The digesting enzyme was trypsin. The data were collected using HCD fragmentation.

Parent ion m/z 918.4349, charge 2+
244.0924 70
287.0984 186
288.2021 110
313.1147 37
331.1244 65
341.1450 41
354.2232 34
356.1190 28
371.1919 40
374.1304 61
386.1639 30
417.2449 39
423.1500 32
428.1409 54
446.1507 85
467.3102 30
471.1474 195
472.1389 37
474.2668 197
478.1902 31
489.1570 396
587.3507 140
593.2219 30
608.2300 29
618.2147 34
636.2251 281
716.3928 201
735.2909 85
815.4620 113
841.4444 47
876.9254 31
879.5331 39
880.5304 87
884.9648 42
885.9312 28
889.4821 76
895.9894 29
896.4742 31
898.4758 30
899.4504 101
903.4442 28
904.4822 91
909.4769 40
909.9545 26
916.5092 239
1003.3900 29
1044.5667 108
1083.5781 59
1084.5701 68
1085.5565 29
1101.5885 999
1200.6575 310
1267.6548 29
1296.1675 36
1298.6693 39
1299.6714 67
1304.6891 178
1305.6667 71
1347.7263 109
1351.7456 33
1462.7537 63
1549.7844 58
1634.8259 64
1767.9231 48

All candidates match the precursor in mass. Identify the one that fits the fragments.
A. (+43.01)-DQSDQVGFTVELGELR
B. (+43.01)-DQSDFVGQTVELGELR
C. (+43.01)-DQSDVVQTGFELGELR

B fits best. The matched b and y ions number 13 for A, 18 for B and 11 for C.

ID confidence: near certain, 99%
Annotated peaks: 287.0984 is b2; 288.2021 is y2; 313.1147 is internal QSD-H2O; 331.1244 is internal QSD; 356.1190 is b3-H2O; 374.1304 is b3; 417.2449 is y3; 471.1474 is b4-H2O; 474.2668 is y4; 478.1902 is internal QSDF; 489.1570 is b4; 587.3507 is y5; 608.2300 is a5; 618.2147 is b5-H2O; 636.2251 is b5; 716.3928 is y6; 735.2909 is b6; 815.4620 is y7; 916.5092 is y8; 1044.5667 is y9; 1083.5781 is y10-H2O; 1084.5701 is y10-NH3; 1101.5885 is y10; 1200.6575 is y11; 1347.7263 is y12; 1462.7537 is y13; 1549.7844 is y14